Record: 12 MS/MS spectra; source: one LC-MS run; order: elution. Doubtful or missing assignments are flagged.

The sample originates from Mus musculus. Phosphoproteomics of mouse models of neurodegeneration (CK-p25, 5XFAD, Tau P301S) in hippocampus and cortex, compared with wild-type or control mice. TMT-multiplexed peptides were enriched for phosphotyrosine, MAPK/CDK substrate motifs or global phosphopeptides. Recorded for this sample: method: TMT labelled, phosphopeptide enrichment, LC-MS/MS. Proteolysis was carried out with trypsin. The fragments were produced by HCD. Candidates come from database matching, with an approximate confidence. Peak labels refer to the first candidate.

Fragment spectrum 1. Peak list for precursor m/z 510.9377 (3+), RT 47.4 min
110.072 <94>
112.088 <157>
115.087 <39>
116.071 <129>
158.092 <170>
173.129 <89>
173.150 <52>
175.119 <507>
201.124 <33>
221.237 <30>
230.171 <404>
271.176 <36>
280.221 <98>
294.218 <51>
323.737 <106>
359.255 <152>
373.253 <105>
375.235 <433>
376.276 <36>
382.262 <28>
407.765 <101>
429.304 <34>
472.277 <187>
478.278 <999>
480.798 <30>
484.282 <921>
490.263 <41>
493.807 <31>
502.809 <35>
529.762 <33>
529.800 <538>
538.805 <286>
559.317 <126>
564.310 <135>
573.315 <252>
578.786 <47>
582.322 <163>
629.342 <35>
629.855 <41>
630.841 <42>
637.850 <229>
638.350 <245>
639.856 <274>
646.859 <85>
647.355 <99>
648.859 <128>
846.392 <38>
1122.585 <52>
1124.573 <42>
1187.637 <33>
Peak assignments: y1 +R (175.12) | y3 +SI (375.24) | y4 +D (490.26) | b1(2+) +[TMT6plex]-K[TMT6plex] (294.22) | b3(2+) +SA (373.25) | b6(2+) +S[Phospho]ED (578.79) | y1-NH3 (158.09) | y2-NH3 (271.18) | y8-H3PO4 (846.39) | b4-H3PO4(2+) (407.77) | b6-H3PO4(2+) (529.80) | b7-H3PO4(2+) (573.32) | b8-H3PO4(2+) (629.86) | parent-H3PO4(3+) (478.28) | int. SI-CO (173.13) | int. SI (201.12) | Imm-R-NH3 (112.09) | intact tag (230.17)
Ranking:
#1 [TMT6plex]-K[TMT6plex]SAS[Phospho]EDSIR - probable
Backbone bonds with an ion: 5 of 8

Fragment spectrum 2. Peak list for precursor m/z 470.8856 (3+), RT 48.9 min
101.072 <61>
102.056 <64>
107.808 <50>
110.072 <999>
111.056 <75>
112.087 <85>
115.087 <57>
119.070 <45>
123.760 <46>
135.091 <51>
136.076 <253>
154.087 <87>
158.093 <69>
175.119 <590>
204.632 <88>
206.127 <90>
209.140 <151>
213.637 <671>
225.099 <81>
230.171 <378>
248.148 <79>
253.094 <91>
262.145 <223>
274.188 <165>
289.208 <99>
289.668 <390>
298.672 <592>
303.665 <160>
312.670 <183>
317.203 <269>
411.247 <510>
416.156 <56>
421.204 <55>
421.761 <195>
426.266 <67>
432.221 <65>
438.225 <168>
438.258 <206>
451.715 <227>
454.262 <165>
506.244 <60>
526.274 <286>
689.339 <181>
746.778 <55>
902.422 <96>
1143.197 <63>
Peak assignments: y1 +R (175.12) | y2 +V (274.19) | y3 +H (411.25) | y3(2+) (206.13) | y4 +D (526.27) | y5 +Y (689.34) | b1 +[TMT6plex]-S (317.20) | b2 +H (454.26) | y1-NH3 (158.09) | b3-H3PO4(2+) (262.15) | b4-H3PO4(2+) (312.67) | b6-H3PO4 (902.42) | b6-H3PO4(2+) (451.72) | a1 (289.21) | a2 (426.27) | parent-H3PO4(3+) (438.23) | int. DH-CO (225.10) | int. DH (253.09) | int. YDH (416.16) | Imm-H (110.07) | Imm-R-NH3 (112.09) | Imm-Y (136.08) | intact tag (230.17)
Ranking:
#1 [TMT6plex]-SHS[Phospho]TYDHVR - probable
#2 [TMT6plex]-SHST[Phospho]YDHVR - unlikely
Positional isomers that this scan does not fully resolve.
Backbone bonds with an ion: 7 of 8

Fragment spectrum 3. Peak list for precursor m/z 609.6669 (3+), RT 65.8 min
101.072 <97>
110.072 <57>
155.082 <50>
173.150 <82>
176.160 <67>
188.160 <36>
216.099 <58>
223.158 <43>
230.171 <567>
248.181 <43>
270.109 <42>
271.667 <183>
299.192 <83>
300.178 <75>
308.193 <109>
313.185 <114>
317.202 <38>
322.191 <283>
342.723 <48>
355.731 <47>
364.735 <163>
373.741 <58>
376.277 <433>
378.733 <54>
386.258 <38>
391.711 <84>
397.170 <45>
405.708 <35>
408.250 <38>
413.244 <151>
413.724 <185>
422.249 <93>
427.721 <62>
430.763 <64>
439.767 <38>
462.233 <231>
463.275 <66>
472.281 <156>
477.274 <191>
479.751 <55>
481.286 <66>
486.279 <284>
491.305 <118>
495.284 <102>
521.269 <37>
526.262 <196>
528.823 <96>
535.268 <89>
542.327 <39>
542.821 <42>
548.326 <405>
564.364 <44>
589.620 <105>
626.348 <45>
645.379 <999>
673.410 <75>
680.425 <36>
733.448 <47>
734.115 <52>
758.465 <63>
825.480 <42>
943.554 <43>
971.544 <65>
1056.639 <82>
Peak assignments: y1 +K[TMT6plex] (376.28) | y2 +D (491.31) | y3 +G (548.33) | y4 +P (645.38) | y5 +L (758.47) | b5(2+) (427.72) | b7(2+) +SQ (535.27) | b3-H3PO4 (542.33) | b3-H3PO4(2+) (271.67) | b4-H3PO4(2+) (322.19) | b5-H3PO4(2+) (378.73) | b6-H3PO4(2+) (422.25) | b6-H2O(2+) (462.23) | b7-H3PO4 (971.54) | b7-H3PO4(2+) (486.28) | b7-H2O(2+) (526.26) | b8-H3PO4(2+) (542.82) | int. PG (155.08) | int. SQ (216.10) | int. PGD (270.11) | Imm-Q (101.07) | intact tag (230.17)
Ranking:
#1 [TMT6plex]-RSS[Phospho]TLSQLPGDK[TMT6plex] - likely
#2 [TMT6plex]-RS[Phospho]STLSQLPGDK[TMT6plex] - unlikely
Positional isomers that this scan does not fully resolve.

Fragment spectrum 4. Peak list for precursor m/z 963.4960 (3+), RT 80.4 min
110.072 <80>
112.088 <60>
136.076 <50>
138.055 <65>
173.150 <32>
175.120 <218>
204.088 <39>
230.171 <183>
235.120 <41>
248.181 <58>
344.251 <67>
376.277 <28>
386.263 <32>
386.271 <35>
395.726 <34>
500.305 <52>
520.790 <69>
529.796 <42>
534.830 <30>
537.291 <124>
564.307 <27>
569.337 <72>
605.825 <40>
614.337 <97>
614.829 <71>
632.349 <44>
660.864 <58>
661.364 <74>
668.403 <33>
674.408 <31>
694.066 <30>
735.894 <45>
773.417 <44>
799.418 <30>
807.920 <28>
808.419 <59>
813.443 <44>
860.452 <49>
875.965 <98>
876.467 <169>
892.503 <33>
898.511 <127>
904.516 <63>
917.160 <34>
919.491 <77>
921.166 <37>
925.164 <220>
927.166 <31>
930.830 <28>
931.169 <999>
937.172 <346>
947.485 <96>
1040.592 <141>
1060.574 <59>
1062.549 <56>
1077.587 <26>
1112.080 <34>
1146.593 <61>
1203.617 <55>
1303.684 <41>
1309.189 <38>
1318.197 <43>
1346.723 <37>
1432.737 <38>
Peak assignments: y1 +R (175.12) | y4 +PHQ (537.29) | y6(2+) +PR (395.73) | y9 +ISS (1077.59) | y11(2+) +SV (632.35) | y12(2+) +G (660.86) | y16(2+) (875.97) | b1 +[TMT6plex]-R (386.27) | y6-NH3 (773.42) | y7-NH3 (860.45) | y8-NH3 (947.49) | y9-NH3 (1060.57) | y12-NH3 (1303.68) | y13-NH3 (1432.74) | b3-H3PO4 (569.34) | b4-H3PO4 (668.40) | b8-H3PO4(2+) (520.79) | b9-H3PO4(2+) (564.31) | b10-H3PO4(2+) (614.83) | b12-H3PO4(2+) (735.89) | b14-H3PO4(2+) (807.92) | parent-H3PO4(3+) (930.83) | Imm-H (110.07) | Imm-R-NH3 (112.09) | intact tag (230.17) | y12(2+) iso1 (661.36) | y16(2+) iso1 (876.47)
Ranking:
#1 [TMT6plex]-RNS[Phospho]VGSLDSTIEGSVISSPRPHQR - likely
#2 [TMT6plex]-RNSVGS[Phospho]LDSTIEGSVISSPRPHQR - unlikely
Positional isomers that this scan does not fully resolve.

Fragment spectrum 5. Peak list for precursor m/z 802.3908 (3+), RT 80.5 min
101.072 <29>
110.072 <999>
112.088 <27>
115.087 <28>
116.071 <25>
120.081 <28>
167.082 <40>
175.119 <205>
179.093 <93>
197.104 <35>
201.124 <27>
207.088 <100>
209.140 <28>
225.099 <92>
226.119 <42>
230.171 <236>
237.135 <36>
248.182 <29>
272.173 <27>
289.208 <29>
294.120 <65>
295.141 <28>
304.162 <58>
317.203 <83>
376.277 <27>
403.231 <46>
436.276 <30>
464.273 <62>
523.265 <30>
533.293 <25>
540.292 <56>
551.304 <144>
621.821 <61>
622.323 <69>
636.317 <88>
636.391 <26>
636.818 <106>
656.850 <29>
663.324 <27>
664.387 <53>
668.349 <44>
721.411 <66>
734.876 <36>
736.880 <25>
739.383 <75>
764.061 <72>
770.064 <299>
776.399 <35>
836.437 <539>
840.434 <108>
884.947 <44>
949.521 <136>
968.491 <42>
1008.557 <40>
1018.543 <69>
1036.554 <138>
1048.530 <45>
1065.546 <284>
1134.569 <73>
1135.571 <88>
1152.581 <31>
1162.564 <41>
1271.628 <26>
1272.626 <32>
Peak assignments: y1 +R (175.12) | y2 +E (304.16) | y3 +V (403.23) | y4 +H (540.29) | y5 +Q (668.35) | y6 +A (739.38) | y7 +T (840.43) | y8 +Q (968.49) | y9 +P (1065.55) | b1 +[TMT6plex]-S (317.20) | b2 +F (464.27) | b3 +S (551.30) | b4 +L (664.39) | b5 +G (721.41) | b6 +D (836.44) | b7 +L (949.52) | b8 +S (1036.55) | y4-NH3 (523.27) | y9-NH3 (1048.53) | y10-H3PO4 (1134.57) | y11-H3PO4 (1271.63) | y11-H3PO4(2+) (636.32) | b3-H2O (533.29) | b8-H2O (1018.54) | b10-H3PO4(2+) (621.82) | a1 (289.21) | a2 (436.28) | a4 (636.39) | a8 (1008.56) | int. SH-CO (197.10) | int. SL (201.12) | int. SH-H2O (207.09) | int. HV-CO (209.14) | int. SH (225.10) | int. PQ (226.12) | int. HV (237.14) | int. PQTAQH (663.32) | Imm-Q (101.07) | Imm-H (110.07) | Imm-R-NH3 (112.09) | Imm-F (120.08) | intact tag (230.17) | b10-H3PO4(2+) iso1 (622.32) | y11-H3PO4(2+) iso1 (636.82) | y10-H3PO4 iso1 (1135.57) | y11-H3PO4 iso1 (1272.63)
Ranking:
#1 [TMT6plex]-SFSLGDLSHS[Phospho]PQTAQHVER - confident
Backbone bonds with an ion: 17 of 18

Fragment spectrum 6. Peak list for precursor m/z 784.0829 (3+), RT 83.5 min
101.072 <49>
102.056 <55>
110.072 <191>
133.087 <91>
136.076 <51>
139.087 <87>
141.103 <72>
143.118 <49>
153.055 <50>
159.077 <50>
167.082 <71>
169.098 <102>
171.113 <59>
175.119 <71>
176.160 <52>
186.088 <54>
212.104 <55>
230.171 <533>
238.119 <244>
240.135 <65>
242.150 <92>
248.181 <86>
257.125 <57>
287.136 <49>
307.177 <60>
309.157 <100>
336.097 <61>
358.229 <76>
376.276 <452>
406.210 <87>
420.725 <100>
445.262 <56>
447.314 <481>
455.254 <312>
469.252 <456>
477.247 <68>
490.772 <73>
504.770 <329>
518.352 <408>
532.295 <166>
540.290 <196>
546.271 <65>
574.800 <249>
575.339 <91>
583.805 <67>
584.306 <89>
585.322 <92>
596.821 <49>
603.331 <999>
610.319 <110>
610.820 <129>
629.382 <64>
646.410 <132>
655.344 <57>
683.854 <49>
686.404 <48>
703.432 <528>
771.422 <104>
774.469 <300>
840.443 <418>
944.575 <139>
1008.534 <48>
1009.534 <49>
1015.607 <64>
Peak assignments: y1 +K[TMT6plex] (376.28) | y2 +A (447.31) | y3 +A (518.35) | y4 +Q (646.41) | y5 +G (703.43) | y6 +A (774.47) | y8 +GL (944.58) | y9 +A (1015.61) | b1 +[TMT6plex]-Q (358.23) | b2 +S (445.26) | b3 +S (532.30) | b4 +A (603.33) | b6 +PA (771.42) | y4-NH3 (629.38) | y5-NH3 (686.40) | b4-H2O (585.32) | b7-H3PO4 (840.44) | b9-H3PO4 (1008.53) | a4 (575.34) | int. AP-CO (141.10) | int. GL-CO (143.12) | int. SA (159.08) | int. AP (169.10) | int. GL (171.11) | int. GQ (186.09) | int. APA (240.14) | int. AGL (242.15) | int. AGQ (257.13) | int. SAAG (287.14) | int. PAS[Phospho] (336.10) | Imm-Q (101.07) | intact tag (230.17) | b9-H3PO4 iso1 (1009.53)
Ranking:
#1 [TMT6plex]-QSSAPAS[Phospho]PAASAAGLAGQAAK[TMT6plex] - confident
Backbone bonds with an ion: 13 of 20

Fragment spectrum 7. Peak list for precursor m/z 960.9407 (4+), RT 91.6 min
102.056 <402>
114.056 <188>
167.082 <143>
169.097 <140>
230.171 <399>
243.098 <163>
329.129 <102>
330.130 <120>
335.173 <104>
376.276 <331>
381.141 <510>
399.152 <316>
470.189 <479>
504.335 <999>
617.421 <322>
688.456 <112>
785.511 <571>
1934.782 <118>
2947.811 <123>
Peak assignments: y1 +K[TMT6plex] (376.28) | y3 +GA (504.34) | y4 +L (617.42) | y5 +A (688.46) | y6 +P (785.51) | b1 +[Acetyl]-A (114.06) | b2 +E (243.10) | b3 +S (330.13) | b4-H2O (399.15) | b5-H2O (470.19) | int. PA (169.10) | int. AC[Carbamidomethyl]P (329.13) | Imm-E (102.06) | intact tag (230.17)
Ranking:
#1 [Acetyl]-AESSAATQS[Phospho]PSVSSSSSGAEPSALGGGGGSPGAC[Carbamidomethyl]PALGAK[TMT6plex] - unlikely
#2 [Acetyl]-AESS[Phospho]AATQSPSVSSSSSGAEPSALGGGGGSPGAC[Carbamidomethyl]PALGAK[TMT6plex] - unlikely
#3 [Acetyl]-AESSAATQSPSVSSSSSGAEPSALGGGGGS[Phospho]PGAC[Carbamidomethyl]PALGAK[TMT6plex] - unlikely
Positional isomers that this scan does not fully resolve.

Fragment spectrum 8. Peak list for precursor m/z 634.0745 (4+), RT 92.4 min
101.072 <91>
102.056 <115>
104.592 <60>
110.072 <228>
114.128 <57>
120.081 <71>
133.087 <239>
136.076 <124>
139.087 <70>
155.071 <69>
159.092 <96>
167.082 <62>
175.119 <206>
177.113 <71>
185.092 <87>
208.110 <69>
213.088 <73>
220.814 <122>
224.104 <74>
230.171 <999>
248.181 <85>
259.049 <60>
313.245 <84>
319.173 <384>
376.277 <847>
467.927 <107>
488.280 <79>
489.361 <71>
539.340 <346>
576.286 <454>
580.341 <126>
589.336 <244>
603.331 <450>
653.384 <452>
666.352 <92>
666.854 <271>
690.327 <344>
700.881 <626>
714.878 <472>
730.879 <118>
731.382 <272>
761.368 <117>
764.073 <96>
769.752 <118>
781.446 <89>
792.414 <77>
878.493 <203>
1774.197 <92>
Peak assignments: y1 +K[TMT6plex] (376.28) | y2 +Y (539.34) | y3 +N (653.38) | y4 +Q (781.45) | y5 +P (878.49) | y6(2+) +P (488.28) | b4 (576.29) | b5 +N (690.33) | b6 +A (761.37) | b8(2+) +SK[TMT6plex] (603.33) | b10-H3PO4(2+) (730.88) | Imm-Q (101.07) | Imm-Y (136.08) | Imm-W (159.09) | intact tag (230.17)
Ranking:
#1 [TMT6plex]-GSSDNASK[TMT6plex]WS[Phospho]PPQNYK[TMT6plex] - probable
Backbone bonds with an ion: 10 of 15

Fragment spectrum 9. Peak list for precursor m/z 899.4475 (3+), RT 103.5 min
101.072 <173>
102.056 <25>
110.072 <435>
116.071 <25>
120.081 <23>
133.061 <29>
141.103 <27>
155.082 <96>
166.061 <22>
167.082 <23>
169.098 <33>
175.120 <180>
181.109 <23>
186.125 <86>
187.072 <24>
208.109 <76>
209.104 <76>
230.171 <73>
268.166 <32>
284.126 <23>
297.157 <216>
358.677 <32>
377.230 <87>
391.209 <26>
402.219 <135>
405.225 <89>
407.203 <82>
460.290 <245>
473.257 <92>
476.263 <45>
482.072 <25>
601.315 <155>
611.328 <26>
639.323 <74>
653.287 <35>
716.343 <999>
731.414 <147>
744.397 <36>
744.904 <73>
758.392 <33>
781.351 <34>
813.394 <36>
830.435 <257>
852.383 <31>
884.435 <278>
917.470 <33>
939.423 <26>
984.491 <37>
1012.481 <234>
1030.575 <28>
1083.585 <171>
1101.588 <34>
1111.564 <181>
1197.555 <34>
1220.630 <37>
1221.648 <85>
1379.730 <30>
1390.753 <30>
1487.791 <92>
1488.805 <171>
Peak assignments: y1 +R (175.12) | y4 +ATL (460.29) | y8 (830.44) | b2 +[TMT6plex]-GD (402.22) | b3 +A (473.26) | b4 +Q (601.32) | b5 +D (716.34) | b6 +P (813.39) | b7 +A (884.44) | b8 +Q (1012.48) | b9 +V (1111.56) | b13(2+) (758.39) | y3-H2O(2+) (186.13) | y11-H3PO4 (1083.59) | y12-H3PO4 (1220.63) | y14-H3PO4 (1390.75) | y15-H3PO4 (1487.79) | y15-H3PO4(2+) (744.40) | a8 (984.49) | int. PA-CO (141.10) | int. PG (155.08) | int. PA (169.10) | int. HA-CO (181.11) | int. DA (187.07) | int. HA (209.10) | int. PGL (268.17) | int. DPA (284.13) | int. PAQ (297.16) | int. PGLH (405.23) | int. PGLHA (476.26) | Imm-Q (101.07) | Imm-H (110.07) | intact tag (230.17)
Ranking:
#1 [TMT6plex]-GDAQDPAQVPGLHALS[Phospho]PASDATLR - confident
Backbone bonds with an ion: 12 of 23

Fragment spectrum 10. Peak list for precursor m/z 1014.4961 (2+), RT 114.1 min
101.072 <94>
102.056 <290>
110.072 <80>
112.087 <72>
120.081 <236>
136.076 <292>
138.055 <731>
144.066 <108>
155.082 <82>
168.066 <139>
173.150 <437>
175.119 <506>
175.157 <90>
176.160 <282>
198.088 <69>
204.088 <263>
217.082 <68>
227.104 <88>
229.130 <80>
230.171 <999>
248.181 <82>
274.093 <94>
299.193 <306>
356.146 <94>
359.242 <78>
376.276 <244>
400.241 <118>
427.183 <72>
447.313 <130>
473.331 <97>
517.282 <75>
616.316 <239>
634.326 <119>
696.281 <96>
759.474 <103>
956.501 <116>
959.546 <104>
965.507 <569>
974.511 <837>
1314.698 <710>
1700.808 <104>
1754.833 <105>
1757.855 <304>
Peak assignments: y1 +R (175.12) | y3 +LA (359.24) | y7 (759.47) | y9 +AE (959.55) | y12 +PEE (1314.70) | y2-NH3 (229.13) | b2-H3PO4 (400.24) | b4-H3PO4 (616.32) | b4-H2O (696.28) | parent-H3PO4(2+) (965.51) | int. EPE (356.15) | int. PEEA (427.18) | Imm-E (102.06) | Imm-R-NH3 (112.09) | intact tag (230.17)
Ranking:
#1 [TMT6plex]-S[Phospho]TSEPEEAELSLSLAR - likely
#2 [TMT6plex]-ST[Phospho]SEPEEAELSLSLAR - unlikely
Positional isomers that this scan does not fully resolve.

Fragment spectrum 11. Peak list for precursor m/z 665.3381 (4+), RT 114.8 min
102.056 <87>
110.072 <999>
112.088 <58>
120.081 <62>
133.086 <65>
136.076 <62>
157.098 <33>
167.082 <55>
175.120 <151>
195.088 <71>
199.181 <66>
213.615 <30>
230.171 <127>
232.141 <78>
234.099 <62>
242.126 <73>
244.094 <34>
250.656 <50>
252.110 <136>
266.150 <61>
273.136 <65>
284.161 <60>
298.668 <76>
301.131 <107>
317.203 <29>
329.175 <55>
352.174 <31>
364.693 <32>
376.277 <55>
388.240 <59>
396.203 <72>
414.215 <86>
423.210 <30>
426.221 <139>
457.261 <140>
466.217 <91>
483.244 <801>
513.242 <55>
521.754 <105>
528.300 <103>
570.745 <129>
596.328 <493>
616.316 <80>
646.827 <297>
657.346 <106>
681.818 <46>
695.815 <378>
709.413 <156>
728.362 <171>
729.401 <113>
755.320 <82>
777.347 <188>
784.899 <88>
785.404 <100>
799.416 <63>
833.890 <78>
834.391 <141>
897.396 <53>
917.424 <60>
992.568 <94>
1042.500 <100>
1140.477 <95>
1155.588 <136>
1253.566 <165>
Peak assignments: y1 +R (175.12) | y2 +G (232.14) | y4 +GH (426.22) | y4(2+) (213.62) | y5 +G (483.24) | y5(2+) (242.13) | y6 +I (596.33) | y6(2+) (298.67) | y7 +L (709.41) | y10 +PSV (992.57) | b1 +[TMT6plex]-S (317.20) | b2 +A (388.24) | b5 +S[Phospho]AE (755.32) | b7 +AA (897.40) | b9 +NE (1140.48) | b10 +I (1253.57) | b11(2+) +H (695.82) | b12(2+) +Y (777.35) | b13(2+) +I (833.89) | y3-NH3 (352.17) | y5-NH3 (466.22) | b3-H3PO4 (457.26) | b4-H3PO4 (528.30) | b5-H3PO4 (657.35) | b7-H3PO4 (799.42) | b9-H3PO4 (1042.50) | b10-H3PO4 (1155.59) | b11-H3PO4(2+) (646.83) | b12-H3PO4(2+) (728.36) | b13-H3PO4(2+) (784.90) | b15-NH3(2+) (917.42) | int. GH (195.09) | int. NE (244.09) | int. GGH (252.11) | int. PSV-H2O (266.15) | int. HY-CO (273.14) | int. PSV (284.16) | int. HY (301.13) | int. IHY (414.22) | Imm-E (102.06) | Imm-H (110.07) | Imm-R-NH3 (112.09) | Imm-Y (136.08) | intact tag (230.17) | b13-H3PO4(2+) iso1 (785.40) | b13(2+) iso1 (834.39)
Ranking:
#1 [TMT6plex]-SAS[Phospho]AEAANEIHYIPSVLIGGHGR - confident
Backbone bonds with an ion: 15 of 22

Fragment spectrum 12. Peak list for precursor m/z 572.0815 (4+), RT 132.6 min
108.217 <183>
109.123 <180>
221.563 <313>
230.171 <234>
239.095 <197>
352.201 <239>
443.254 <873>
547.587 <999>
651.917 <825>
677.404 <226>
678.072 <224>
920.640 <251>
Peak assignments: y7(2+) (651.92) | b4(2+) (352.20) | b6-H3PO4(2+) (443.25) | parent-H3PO4(4+) (547.59) | intact tag (230.17)
Ranking:
#1 [TMT6plex]-STERLS[Phospho]PLMK[TMT6plex]DIK[TMT6plex] - possible